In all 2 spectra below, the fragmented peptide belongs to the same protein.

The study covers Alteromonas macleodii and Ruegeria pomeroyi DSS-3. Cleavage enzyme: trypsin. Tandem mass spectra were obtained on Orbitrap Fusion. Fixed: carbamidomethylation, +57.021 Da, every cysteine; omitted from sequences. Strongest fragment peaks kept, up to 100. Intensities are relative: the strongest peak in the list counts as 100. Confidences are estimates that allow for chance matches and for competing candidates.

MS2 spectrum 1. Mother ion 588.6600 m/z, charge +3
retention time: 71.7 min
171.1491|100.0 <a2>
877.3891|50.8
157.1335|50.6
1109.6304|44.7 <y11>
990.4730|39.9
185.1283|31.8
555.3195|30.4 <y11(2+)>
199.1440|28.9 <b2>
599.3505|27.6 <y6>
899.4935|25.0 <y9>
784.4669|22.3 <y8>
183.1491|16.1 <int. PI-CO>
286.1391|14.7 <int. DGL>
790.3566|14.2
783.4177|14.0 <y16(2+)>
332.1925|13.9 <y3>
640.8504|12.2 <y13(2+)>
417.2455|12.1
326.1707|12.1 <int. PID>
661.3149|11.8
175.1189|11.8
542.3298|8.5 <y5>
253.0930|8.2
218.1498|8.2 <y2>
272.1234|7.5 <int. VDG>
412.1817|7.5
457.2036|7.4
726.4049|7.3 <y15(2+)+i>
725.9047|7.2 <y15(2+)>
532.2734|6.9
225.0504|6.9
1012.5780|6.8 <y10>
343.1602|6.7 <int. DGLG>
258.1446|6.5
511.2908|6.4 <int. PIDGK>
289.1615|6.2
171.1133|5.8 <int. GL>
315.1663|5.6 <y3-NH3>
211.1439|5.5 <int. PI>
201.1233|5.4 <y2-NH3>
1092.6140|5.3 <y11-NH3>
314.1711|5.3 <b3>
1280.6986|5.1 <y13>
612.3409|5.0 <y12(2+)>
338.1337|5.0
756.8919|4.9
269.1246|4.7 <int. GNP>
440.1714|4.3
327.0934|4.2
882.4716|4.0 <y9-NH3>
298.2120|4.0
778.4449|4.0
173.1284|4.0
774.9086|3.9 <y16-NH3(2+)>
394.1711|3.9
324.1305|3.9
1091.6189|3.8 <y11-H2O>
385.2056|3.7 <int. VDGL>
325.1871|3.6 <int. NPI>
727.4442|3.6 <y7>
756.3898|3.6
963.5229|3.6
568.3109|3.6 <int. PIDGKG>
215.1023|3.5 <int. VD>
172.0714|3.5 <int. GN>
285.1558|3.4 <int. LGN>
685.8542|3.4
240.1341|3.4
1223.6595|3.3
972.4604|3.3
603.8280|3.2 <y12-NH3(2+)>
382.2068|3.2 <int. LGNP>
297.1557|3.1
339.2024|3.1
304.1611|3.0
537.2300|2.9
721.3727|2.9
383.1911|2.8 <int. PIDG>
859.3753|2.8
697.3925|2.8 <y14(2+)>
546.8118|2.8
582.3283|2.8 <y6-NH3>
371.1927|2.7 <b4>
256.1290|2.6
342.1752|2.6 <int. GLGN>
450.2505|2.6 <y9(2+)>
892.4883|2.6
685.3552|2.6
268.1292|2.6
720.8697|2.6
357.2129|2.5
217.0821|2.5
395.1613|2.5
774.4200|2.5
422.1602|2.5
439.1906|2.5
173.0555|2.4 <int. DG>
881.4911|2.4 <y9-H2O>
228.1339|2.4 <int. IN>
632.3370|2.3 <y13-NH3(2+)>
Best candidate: VVDGLGNPIDGKGPINAK
Conf.: 0.99
Likely co-fragmented peptide: AILSEEDLER, charge 2, m/z 587.80; its peaks: y1 175.1189, b2 185.1283, b3 298.2120, y2 304.1611, y3 417.2455, y4 532.2734, y5 661.3149, y6 790.3566, y7 877.3891, y8 990.4730

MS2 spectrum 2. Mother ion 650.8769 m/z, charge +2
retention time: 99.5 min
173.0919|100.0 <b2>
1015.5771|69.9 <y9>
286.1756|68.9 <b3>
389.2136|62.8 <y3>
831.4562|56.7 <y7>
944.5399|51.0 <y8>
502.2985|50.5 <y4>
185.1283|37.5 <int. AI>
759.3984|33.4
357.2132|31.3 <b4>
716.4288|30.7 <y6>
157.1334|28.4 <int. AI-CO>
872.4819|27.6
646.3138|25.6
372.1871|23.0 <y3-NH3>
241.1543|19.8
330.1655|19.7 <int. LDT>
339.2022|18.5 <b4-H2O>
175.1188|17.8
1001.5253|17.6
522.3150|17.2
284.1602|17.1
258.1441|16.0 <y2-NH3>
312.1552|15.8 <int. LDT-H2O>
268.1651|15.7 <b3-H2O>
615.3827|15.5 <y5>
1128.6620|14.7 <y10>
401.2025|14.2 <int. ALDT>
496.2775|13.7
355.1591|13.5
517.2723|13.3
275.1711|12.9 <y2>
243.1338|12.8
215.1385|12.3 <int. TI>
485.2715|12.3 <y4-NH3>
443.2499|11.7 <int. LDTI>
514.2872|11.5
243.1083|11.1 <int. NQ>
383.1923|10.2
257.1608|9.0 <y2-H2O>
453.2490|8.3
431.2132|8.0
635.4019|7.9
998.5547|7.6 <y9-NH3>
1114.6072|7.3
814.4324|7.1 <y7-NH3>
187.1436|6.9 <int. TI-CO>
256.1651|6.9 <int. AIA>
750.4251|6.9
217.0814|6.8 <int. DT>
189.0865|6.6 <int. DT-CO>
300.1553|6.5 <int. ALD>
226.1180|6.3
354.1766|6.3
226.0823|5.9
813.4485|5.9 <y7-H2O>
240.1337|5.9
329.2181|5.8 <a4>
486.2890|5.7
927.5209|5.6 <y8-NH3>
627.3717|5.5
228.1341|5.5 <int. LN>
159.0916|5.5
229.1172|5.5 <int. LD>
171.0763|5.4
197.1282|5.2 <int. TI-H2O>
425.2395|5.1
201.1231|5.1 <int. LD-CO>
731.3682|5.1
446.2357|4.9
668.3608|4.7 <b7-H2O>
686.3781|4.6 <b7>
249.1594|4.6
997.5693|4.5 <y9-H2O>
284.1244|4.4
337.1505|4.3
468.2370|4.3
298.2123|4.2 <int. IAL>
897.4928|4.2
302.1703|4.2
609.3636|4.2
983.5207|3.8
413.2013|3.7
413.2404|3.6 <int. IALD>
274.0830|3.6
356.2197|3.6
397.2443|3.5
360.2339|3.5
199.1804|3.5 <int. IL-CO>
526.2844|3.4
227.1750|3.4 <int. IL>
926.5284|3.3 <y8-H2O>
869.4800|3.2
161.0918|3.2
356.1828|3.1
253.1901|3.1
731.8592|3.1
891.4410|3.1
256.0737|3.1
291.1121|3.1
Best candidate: TAIALDTILNQK
Conf.: 0.99

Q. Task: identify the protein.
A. ATP synthase subunit alpha (atpA, Q5LNN9, Ruegeria pomeroyi).

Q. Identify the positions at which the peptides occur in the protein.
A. VVDGLGNPIDGKGPINAK (107-124), TAIALDTILNQK (176-187).

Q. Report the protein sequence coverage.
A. Coverage by residue: 30 of 512 (6%).